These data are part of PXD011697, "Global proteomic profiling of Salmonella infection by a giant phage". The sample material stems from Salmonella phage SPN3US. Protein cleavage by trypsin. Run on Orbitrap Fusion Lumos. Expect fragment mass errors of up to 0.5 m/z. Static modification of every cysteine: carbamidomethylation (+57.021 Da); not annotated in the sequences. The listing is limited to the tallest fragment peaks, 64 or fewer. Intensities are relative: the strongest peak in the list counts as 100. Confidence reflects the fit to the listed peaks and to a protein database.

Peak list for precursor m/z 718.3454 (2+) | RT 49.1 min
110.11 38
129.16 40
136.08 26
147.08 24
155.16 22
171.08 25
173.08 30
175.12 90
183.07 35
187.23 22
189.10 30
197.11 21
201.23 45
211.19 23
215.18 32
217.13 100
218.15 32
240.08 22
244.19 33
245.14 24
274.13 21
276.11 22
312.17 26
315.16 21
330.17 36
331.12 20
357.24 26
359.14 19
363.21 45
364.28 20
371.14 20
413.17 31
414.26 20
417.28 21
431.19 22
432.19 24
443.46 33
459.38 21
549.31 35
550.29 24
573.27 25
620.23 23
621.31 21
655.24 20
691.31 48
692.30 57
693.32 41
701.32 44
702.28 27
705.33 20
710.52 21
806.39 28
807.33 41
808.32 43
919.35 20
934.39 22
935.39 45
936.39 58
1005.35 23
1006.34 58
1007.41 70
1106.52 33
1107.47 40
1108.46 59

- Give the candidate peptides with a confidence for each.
  TDLTAQDAAWSTR (0.99)

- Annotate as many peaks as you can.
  {"y1": 175.12, "a2": 189.10, "b2": 217.13, "y2": 276.11, "b3-H2O": 312.17, "b3": 330.17, "y3": 363.21, "b4-H2O": 413.17, "b4": 431.19, "y4": 549.31, "y5": 620.23, "y6": 691.31, "y7": 806.39, "y8": 934.39, "y9": 1005.35, "y10": 1106.52}

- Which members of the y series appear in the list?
  y1, y2, y3, y4, y5, y6, y7, y8, y9 and y10.

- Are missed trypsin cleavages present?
  No.